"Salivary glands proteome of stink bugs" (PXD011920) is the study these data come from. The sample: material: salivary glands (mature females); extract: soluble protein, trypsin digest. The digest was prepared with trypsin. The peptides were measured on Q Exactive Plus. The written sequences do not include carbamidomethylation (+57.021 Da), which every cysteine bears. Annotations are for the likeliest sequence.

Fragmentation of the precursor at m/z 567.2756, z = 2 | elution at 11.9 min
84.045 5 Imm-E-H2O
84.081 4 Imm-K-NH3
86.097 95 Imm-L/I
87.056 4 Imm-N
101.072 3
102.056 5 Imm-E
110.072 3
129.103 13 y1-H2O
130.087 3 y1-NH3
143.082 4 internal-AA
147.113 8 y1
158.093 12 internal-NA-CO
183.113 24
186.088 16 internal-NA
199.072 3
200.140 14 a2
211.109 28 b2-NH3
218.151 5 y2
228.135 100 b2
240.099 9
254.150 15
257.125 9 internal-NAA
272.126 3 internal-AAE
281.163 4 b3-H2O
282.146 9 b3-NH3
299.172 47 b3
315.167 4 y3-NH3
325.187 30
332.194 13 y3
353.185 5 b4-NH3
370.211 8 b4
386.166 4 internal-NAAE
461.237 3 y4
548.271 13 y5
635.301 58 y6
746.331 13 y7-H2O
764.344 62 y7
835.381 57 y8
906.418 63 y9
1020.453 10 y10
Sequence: LNAAESSENAK
Probability: 0.99
Alternative assignments: n/a
Mods: none
Chemical formula: C45H76N14O20
Calculated monoisotopic mass: 1132.5360 Da
Error: +0.5 ppm
Explained intensity: 89%
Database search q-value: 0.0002
Order taken from the database: none